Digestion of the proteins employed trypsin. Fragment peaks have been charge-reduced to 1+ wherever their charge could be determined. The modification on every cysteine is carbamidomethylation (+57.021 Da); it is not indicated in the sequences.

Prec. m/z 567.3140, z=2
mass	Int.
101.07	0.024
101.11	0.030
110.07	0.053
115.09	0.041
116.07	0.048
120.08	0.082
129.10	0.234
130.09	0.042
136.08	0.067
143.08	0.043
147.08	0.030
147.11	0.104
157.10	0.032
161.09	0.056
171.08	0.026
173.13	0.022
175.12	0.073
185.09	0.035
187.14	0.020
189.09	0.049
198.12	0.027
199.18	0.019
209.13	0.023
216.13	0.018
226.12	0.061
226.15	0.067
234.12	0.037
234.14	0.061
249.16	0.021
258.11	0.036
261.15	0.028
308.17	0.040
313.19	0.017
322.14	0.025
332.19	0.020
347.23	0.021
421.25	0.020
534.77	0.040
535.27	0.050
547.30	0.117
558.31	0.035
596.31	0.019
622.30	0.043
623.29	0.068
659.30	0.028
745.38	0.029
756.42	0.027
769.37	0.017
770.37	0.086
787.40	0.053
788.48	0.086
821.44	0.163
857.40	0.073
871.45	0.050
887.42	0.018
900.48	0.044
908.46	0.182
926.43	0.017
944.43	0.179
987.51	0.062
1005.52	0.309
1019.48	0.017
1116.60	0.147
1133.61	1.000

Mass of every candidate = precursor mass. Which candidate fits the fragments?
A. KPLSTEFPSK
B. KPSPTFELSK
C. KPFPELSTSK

Final answer: B, KPSPTFELSK. Matched fragment ions of the b and y series: 7 for A, 10 for B and 7 for C.

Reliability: confident, 99%
Assignments:
1133.61: parent
1005.52: y9
129.10: y1-H2O
821.44: y7
147.11: y1
770.37: b7-NH3
120.08: imm F
226.15: b2
987.51: b9
234.14: y2
787.40: b7
900.48: b8
130.09: y1-NH3
558.31: parent-H2O^2+
101.11: a1
659.30: int(PSPTFE)
209.13: b2-NH3
347.23: y3
216.13: y2-H2O
313.19: b3